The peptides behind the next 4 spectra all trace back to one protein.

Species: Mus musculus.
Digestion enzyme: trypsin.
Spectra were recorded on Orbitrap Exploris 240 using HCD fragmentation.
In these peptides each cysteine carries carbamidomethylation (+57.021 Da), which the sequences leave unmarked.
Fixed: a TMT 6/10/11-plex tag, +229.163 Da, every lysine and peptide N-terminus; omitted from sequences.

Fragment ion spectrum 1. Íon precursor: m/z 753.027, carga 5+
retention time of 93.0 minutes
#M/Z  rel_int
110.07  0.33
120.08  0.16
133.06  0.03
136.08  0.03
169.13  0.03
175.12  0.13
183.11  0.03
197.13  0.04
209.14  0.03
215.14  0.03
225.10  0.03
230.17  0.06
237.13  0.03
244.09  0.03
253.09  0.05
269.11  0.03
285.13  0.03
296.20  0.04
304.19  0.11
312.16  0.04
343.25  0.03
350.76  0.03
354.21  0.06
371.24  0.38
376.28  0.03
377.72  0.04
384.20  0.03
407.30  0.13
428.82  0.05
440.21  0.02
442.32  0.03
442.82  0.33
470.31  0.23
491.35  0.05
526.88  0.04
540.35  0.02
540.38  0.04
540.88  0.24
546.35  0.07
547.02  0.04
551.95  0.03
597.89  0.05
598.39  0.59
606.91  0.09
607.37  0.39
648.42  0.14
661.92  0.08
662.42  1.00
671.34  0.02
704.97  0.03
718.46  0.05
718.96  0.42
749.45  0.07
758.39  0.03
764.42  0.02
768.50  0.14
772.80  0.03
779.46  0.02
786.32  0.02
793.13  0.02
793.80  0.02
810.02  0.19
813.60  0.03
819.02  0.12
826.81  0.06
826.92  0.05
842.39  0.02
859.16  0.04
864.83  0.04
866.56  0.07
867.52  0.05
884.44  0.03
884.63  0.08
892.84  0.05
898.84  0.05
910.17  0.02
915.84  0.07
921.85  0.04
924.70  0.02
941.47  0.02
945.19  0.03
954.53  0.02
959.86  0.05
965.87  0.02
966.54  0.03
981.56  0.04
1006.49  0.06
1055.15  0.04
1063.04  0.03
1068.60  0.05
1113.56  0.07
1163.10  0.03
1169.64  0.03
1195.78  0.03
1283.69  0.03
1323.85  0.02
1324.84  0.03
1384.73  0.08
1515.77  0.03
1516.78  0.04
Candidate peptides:
- IKIAPVDQIVTLMLDHMTNTSNIFHVPVR | confident, 99%
Peak annotations:
m/z 175.12: y1
m/z 371.24: y3
m/z 470.31: y4
m/z 607.37: y5
m/z 304.19: y5 2+
m/z 377.72: y6 2+
m/z 867.52: y7
m/z 981.56: y8
m/z 1068.60: y9
m/z 1169.64: y10
m/z 1283.69: y11
m/z 1384.73: y12
m/z 1515.77: y13
m/z 758.39: y13 2+
m/z 826.92: y14 2+
m/z 884.44: y15 2+
m/z 1006.49: y17 2+
m/z 671.34: y17 3+
m/z 1063.04: y18 2+
m/z 1113.56: y19 2+
m/z 1163.10: y20 2+
m/z 343.25: b1
m/z 350.76: b2 2+
m/z 813.60: b3
m/z 407.30: b3 2+
m/z 884.63: b4
m/z 442.82: b4 2+
m/z 491.35: b5 2+
m/z 540.88: b6 2+
m/z 1195.78: b7
m/z 598.39: b7 2+
m/z 1323.85: b8
m/z 662.42: b8 2+
m/z 718.96: b9 2+
m/z 768.50: b10 2+
m/z 819.02: b11 2+
m/z 1055.15: b15 2+
m/z 749.45: b16 3+
m/z 793.13: b17 3+
m/z 826.81: b18 3+
m/z 864.83: b19 3+
m/z 354.21: y3-NH3
m/z 810.02: b11-H2O 2+
m/z 866.56: b12-H2O 2+
m/z 169.13: internal PV-CO
m/z 197.13: internal PV
m/z 209.14: internal HV-CO
m/z 215.14: internal TL
m/z 225.10: internal DH-CO
m/z 237.13: internal HV
m/z 244.09: internal DQ
m/z 253.09: internal DH
m/z 269.11: internal HM
m/z 285.13: internal FH
m/z 296.20: internal VPV
m/z 312.16: internal PVD
m/z 384.20: internal FHV
m/z 440.21: internal PVDQ
m/z 110.07: immonium H
m/z 120.08: immonium F
m/z 230.17: intact tag
m/z 1324.84: b8 M+1
m/z 1516.78: y13 M+1

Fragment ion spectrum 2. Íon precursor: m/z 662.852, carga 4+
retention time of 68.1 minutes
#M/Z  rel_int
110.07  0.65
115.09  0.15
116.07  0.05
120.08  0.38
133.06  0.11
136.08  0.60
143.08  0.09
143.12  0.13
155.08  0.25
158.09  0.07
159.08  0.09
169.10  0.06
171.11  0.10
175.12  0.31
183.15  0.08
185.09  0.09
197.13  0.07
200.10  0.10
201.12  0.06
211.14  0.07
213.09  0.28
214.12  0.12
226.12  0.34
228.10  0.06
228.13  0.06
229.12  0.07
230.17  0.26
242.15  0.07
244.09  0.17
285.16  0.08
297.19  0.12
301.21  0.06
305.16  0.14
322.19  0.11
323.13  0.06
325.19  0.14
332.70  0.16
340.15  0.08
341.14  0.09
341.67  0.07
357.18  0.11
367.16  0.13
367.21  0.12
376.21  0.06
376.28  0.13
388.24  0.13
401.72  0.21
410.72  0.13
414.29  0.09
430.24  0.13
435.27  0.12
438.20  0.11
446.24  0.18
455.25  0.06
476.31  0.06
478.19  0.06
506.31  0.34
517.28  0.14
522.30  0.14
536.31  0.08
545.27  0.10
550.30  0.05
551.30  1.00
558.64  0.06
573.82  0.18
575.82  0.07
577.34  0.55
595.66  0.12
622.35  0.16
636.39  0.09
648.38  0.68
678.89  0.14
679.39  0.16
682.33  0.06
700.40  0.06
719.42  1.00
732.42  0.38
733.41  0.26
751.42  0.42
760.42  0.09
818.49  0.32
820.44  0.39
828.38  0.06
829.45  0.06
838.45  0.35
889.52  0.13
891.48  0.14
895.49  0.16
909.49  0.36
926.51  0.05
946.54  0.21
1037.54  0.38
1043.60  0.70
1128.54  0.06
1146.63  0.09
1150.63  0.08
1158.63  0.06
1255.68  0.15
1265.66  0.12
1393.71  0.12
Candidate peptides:
- ASYISSAQLDQPDPGAVAAAAIFR | confident, 99%
Peak annotations:
m/z 175.12: y1
m/z 322.19: y2
m/z 435.27: y3
m/z 506.31: y4
m/z 577.34: y5
m/z 648.38: y6
m/z 719.42: y7
m/z 818.49: y8
m/z 889.52: y9
m/z 946.54: y10
m/z 1043.60: y11
m/z 522.30: y11 2+
m/z 1158.63: y12
m/z 1255.68: y13
m/z 301.21: b1
m/z 388.24: b2
m/z 551.30: b3
m/z 751.42: b5
m/z 838.45: b6
m/z 909.49: b7
m/z 1037.54: b8
m/z 1150.63: b9
m/z 1265.66: b10
m/z 1393.71: b11
m/z 158.09: y1-NH3
m/z 305.16: y2-NH3
m/z 733.41: b5-H2O
m/z 820.44: b6-H2O
m/z 891.48: b7-H2O
m/z 115.09: internal AA-CO
m/z 143.08: internal AA
m/z 143.12: internal AV-CO
m/z 155.08: internal PG
m/z 159.08: internal SA
m/z 171.11: internal AV
m/z 185.09: internal PD-CO
m/z 200.10: internal AQ
m/z 201.12: internal IS
m/z 213.09: internal PD
m/z 214.12: internal AAA
m/z 226.12: internal QP
m/z 228.13: internal GAV
m/z 229.12: internal LD
m/z 242.15: internal QL
m/z 244.09: internal DQ
m/z 285.16: internal AAAA
m/z 325.19: internal PGAV
m/z 341.14: internal DQP
m/z 357.18: internal QLD
m/z 367.16: internal PDPG
m/z 438.20: internal QPDP
m/z 120.08: immonium F
m/z 136.08: immonium Y
m/z 230.17: intact tag

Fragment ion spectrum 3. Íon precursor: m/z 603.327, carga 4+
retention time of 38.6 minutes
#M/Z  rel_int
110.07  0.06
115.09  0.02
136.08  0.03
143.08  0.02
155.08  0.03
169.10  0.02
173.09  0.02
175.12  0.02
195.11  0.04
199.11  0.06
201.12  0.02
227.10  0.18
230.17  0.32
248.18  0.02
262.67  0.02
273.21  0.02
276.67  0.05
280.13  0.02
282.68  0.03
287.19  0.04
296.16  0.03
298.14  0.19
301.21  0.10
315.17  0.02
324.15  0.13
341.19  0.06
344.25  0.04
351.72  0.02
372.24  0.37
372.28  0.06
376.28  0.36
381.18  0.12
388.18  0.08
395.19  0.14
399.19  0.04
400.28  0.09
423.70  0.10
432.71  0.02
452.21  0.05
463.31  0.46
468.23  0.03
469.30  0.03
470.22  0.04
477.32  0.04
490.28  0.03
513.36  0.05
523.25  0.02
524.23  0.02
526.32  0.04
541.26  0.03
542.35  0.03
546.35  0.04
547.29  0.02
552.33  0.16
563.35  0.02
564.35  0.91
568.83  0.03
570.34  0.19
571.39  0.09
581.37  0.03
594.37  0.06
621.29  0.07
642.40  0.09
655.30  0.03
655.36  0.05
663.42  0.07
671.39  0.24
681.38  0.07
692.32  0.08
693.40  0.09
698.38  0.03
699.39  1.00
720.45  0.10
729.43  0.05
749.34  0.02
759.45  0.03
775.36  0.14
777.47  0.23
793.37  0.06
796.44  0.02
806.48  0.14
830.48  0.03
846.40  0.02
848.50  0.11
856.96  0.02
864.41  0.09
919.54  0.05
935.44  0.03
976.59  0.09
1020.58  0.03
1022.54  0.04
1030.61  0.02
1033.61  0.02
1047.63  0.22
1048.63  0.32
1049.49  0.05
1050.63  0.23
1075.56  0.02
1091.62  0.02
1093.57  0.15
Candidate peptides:
- AAPTEPPEAPEATAAGGVTSK | confident, 99%
Peak annotations:
m/z 376.28: y1
m/z 463.31: y2
m/z 564.35: y3
m/z 282.68: y3 2+
m/z 663.42: y4
m/z 720.45: y5
m/z 777.47: y6
m/z 848.50: y7
m/z 919.54: y8
m/z 1020.58: y9
m/z 1091.62: y10
m/z 301.21: b1
m/z 372.24: b2
m/z 469.30: b3
m/z 570.34: b4
m/z 699.39: b5
m/z 796.44: b6
m/z 1022.54: b8
m/z 1093.57: b9
m/z 546.35: y3-H2O
m/z 351.72: y5-H2O 2+
m/z 759.45: y6-H2O
m/z 552.33: b4-H2O
m/z 681.38: b5-H2O
m/z 1075.56: b9-H2O
m/z 273.21: a1
m/z 344.25: a2
m/z 542.35: a4
m/z 671.39: a5
m/z 115.09: internal AA-CO
m/z 143.08: internal AA
m/z 155.08: internal AT-H2O
m/z 169.10: internal AP
m/z 173.09: internal AT
m/z 195.11: internal PP
m/z 199.11: internal PT
m/z 201.12: internal VT
m/z 227.10: internal EP
m/z 280.13: internal PEA-H2O
m/z 298.14: internal PEA
m/z 315.17: internal ATAA
m/z 324.15: internal EPP
m/z 395.19: internal PPEA
m/z 399.19: internal APTE
m/z 470.22: internal PEATA
m/z 524.23: internal PEAPE
m/z 541.26: internal PEATAA
m/z 621.29: internal PPEAPE
m/z 230.17: intact tag

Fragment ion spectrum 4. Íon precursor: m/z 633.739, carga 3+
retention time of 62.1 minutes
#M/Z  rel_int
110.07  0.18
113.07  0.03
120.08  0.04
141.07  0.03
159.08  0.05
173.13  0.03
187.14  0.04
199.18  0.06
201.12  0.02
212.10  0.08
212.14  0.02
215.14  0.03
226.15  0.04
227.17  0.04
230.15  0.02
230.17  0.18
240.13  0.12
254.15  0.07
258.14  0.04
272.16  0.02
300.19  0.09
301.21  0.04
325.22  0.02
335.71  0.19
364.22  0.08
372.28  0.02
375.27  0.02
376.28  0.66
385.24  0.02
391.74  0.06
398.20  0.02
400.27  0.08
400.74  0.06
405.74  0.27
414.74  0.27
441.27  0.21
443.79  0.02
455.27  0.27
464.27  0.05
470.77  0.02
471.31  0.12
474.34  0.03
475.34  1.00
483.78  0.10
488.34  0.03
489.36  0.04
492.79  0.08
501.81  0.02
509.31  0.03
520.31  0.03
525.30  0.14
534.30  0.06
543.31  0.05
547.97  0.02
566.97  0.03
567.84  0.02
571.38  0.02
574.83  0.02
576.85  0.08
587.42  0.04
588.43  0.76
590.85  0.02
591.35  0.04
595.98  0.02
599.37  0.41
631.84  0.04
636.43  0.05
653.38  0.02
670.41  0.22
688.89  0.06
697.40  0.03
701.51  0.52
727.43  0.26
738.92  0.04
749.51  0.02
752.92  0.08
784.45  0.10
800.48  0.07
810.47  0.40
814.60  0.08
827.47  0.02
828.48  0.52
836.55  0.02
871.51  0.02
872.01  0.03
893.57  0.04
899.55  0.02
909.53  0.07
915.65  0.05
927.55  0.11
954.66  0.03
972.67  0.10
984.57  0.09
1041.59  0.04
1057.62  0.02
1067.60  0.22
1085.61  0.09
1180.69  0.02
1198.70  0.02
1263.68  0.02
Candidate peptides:
- AVAQAGTVGTLLIVK | confident, 99%
Peak annotations:
m/z 376.28: y1
m/z 475.34: y2
m/z 588.43: y3
m/z 701.51: y4
m/z 814.60: y5
m/z 915.65: y6
m/z 972.67: y7
m/z 301.21: b1
m/z 400.27: b2
m/z 471.31: b3
m/z 599.37: b4
m/z 670.41: b5
m/z 727.43: b6
m/z 828.48: b7
m/z 927.55: b8
m/z 984.57: b9
m/z 1085.61: b10
m/z 1198.70: b11
m/z 954.66: y7-H2O
m/z 653.38: b5-NH3
m/z 810.47: b7-H2O
m/z 909.53: b8-H2O
m/z 1067.60: b10-H2O
m/z 1180.69: b11-H2O
m/z 372.28: a2
m/z 571.38: a4
m/z 800.48: a7
m/z 899.55: a8
m/z 1057.62: a10
m/z 141.07: internal GT-H2O
m/z 159.08: internal GT
m/z 173.13: internal TV-CO
m/z 187.14: internal TL-CO
m/z 199.18: internal LL-CO
m/z 201.12: internal TV
m/z 215.14: internal TL
m/z 227.17: internal LL
m/z 240.13: internal GTV-H2O
m/z 254.15: internal GTL-H2O
m/z 258.14: internal GTV
m/z 272.16: internal GTL
m/z 385.24: internal GTLL
m/z 230.17: intact tag
Another precursor seems to contribute: LKGEMMDLQHGSLFLK (4+, m/z 634.37): y2 489.36, y3 636.43, y4 749.51, y5 836.55, y6 893.57, b7 1263.68

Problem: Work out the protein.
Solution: Triokinase/FMN cyclase (Tkfc, Q8VC30).

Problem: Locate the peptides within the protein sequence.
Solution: AVAQAGTVGTLLIVK (95-109), IKIAPVDQIVTLMLDHMTNTSNIFHVPVR (229-257), AAPTEPPEAPEATAAGGVTSK (352-372), ASYISSAQLDQPDPGAVAAAAIFR (544-567).

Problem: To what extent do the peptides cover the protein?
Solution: They cover 15% of the protein, 89 of its 578 residues.